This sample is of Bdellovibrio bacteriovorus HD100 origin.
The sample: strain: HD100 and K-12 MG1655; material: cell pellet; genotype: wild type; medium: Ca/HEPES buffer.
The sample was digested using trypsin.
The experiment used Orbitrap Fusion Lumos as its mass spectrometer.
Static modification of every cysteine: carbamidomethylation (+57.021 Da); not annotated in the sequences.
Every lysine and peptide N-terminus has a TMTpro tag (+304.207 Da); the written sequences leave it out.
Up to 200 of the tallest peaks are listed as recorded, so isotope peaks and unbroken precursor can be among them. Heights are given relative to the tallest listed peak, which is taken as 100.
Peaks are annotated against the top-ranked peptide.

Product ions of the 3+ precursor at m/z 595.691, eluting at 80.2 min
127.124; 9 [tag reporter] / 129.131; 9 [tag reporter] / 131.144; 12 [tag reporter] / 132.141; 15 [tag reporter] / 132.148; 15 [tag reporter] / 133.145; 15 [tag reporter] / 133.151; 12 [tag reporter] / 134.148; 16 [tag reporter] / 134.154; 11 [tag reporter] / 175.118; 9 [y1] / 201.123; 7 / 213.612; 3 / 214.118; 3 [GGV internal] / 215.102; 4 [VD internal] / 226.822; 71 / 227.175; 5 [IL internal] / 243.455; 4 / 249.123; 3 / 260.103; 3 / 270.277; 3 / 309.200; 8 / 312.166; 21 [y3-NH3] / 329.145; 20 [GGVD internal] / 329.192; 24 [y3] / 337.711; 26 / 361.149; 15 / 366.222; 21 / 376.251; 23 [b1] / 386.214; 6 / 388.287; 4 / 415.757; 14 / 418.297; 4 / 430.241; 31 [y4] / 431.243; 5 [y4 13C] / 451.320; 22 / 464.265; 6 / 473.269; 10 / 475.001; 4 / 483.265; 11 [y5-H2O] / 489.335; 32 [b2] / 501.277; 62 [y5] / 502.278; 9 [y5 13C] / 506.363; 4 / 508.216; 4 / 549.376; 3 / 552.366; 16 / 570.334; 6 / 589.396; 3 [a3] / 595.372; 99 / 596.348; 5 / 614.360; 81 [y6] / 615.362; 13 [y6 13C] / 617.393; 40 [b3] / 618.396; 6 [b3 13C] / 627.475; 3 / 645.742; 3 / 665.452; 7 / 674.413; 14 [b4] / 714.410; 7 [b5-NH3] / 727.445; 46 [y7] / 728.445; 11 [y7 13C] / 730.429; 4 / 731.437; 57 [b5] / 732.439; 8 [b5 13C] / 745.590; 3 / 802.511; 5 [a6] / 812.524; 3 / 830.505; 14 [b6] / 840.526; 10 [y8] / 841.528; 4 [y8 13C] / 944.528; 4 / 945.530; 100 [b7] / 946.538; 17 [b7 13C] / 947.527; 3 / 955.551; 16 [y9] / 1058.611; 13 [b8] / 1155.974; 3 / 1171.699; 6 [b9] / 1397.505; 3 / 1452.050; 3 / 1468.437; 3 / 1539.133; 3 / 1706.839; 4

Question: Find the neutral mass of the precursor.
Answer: A neutral mass of 1784.051 Da follows from (m/z − 1.00728) × 3.

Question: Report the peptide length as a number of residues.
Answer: 15 residues in total.

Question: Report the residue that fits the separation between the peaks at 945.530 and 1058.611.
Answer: The difference is 113.081, which corresponds to leucine or isoleucine (L/I), residue mass 113.084.

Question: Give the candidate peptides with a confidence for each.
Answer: ALQGGVDILIATPGR, firm